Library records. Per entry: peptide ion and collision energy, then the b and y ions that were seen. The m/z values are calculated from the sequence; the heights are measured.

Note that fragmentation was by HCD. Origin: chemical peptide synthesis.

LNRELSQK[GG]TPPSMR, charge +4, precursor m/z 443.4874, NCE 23
(175.119,4) = y1
(228.134,3) = b2
(245.626,4) = y4 2+
(294.152,59) = y5 2+
(306.159,5) = y2
(313.685,7) = b5 2+
(344.676,2) = y6 2+
(357.201,6) = b6 2+
(361.868,4) = b8 3+
(393.191,26) = y3
(395.551,25) = b9 3+
(421.230,6) = b7 2+
(465.745,4) = y7 2+
(490.244,100) = y4
(513.278,12) = b4
(515.272,4) = y12 3+
(529.774,3) = y8 2+
(542.299,10) = b8 2+
(553.286,16) = y13 3+
(587.297,80) = y5
(592.823,29) = b9 2+
(626.362,15) = b5
(688.345,7) = y6
(713.394,5) = b6
(841.453,10) = b7

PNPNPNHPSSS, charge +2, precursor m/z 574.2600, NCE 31
(106.050,6) = y1
(193.082,15) = y2
(212.103,100) = b2
(280.114,7) = y3
(377.167,19) = y4
(423.199,6) = b4
(468.712,37) = y9 2+
(514.226,4) = y5
(525.734,7) = y10 2+
(725.321,36) = y7
(771.353,8) = b7
(839.364,5) = y8
(936.417,85) = y9
(1050.460,5) = y10

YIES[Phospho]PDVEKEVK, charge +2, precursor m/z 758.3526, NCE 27
(147.113,40) = y1
(246.181,55) = y2
(277.155,74) = b2
(375.224,13) = y3
(406.197,17) = b3
(472.258,7) = y8 2+
(503.319,24) = y4
(555.758,12) = y9 2+
(573.196,8) = b4
(620.279,19) = y10 2+
(632.361,21) = y5
(635.766,11) = b10 2+
(676.821,18) = y11 2+
(731.430,24) = y6
(785.275,10) = b6
(846.457,6) = y7
(943.509,100) = y8
(1110.508,29) = y9
(1239.550,25) = y10
(1270.524,18) = b10
(1369.592,18) = b11